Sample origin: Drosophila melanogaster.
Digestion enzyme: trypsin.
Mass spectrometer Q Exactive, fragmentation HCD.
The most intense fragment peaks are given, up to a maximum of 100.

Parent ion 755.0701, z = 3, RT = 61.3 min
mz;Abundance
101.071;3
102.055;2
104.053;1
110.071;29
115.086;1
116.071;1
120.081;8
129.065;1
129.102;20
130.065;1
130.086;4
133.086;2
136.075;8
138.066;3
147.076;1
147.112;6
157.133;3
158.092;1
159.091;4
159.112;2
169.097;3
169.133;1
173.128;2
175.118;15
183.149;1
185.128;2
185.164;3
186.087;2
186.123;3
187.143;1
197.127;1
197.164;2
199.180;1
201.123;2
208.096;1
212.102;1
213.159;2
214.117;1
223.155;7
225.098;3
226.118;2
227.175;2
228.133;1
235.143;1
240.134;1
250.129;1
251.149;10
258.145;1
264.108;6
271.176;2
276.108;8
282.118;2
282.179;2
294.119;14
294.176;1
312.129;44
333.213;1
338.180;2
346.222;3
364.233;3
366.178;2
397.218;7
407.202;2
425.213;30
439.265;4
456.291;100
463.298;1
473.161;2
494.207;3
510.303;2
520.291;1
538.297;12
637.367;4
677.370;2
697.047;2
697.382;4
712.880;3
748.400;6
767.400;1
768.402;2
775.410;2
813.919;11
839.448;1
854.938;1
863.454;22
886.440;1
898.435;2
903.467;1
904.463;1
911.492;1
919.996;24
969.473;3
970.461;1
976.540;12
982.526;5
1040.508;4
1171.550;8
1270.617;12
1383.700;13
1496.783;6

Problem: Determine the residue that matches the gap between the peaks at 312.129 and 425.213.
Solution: Gap: 113.084 | Match: leucine or isoleucine (L/I) | Residue mass: 113.084

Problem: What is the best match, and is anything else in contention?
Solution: SSHLIVMAATNRPNSIDPALR [confident, 99%]

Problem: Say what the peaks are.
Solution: 456.291: y4, 312.129: b3, 425.213: b4, 110.071: immonium H, 919.996: y17(2+), 863.454: y16(2+), 175.118: y1, 294.119: b3-H2O, 538.297: b5, 976.540: y18(2+), 813.919: y15(2+), 251.149: internal HL, 397.218: a4, 223.155: internal HL-CO, 748.400: y14(2+), 982.526: y9, 697.382: y19(3+) isotope, 637.367: b6, 439.265: y4-NH3, 157.133: internal AL-CO, 185.164: internal IV-CO, 712.880: y13(2+), 364.233: internal HLI, 225.098: internal SH, 169.097: internal PA, 407.202: b4-H2O, 185.128: internal AL, 697.047: y19(3+), 510.303: a5, 213.159: internal IV, 227.175: internal LI, 271.176: y2-NH3, 201.123: internal SI, 338.180: internal SHL, 282.179: internal PAL, 768.402: b7, 173.128: internal SI-CO, 904.463: b17(2+), 104.053: immonium M, 158.092: y1-NH3, 212.102: internal PN, 199.180: internal LI-CO, 854.938: y16-NH3(2+), 147.076: a2, 839.448: b8, 520.291: b5-H2O, 463.298: internal HLIV